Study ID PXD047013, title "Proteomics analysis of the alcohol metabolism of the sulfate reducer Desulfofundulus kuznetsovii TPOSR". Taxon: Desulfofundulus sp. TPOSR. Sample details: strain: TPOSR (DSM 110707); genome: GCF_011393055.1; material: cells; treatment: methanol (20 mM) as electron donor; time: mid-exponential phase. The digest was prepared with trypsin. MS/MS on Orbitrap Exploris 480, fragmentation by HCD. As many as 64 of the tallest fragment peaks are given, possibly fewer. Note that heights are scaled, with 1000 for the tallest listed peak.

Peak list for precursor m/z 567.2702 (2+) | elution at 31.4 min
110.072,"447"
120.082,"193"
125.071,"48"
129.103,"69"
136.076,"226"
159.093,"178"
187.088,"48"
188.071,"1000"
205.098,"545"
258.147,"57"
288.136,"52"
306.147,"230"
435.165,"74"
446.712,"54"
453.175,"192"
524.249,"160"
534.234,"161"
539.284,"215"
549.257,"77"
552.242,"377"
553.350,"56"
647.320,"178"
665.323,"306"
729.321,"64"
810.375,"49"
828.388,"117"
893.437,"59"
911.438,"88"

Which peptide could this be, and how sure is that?
EADHVLYTW, 99%

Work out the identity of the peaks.
immonium H 110.072; immonium Y 136.076; immonium W 159.093; y1-H2O 187.088; y1 205.098; y2-H2O 288.136; y2 306.147; b4-H2O 435.165; b4 453.175; a5 524.249; b5-H2O 534.234; b5 552.242; b6-H2O 647.320; b6 665.323; b7-H2O 810.375; b7 828.388; b8-H2O 911.438

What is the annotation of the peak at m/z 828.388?
That's b7 at m/z 828.388, in other words the first 7 residues (EADHVLY), charge 1+.

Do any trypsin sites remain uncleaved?
There are none.

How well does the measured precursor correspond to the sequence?
The calculated m/z is 567.2667, so the error is +6.1 ppm.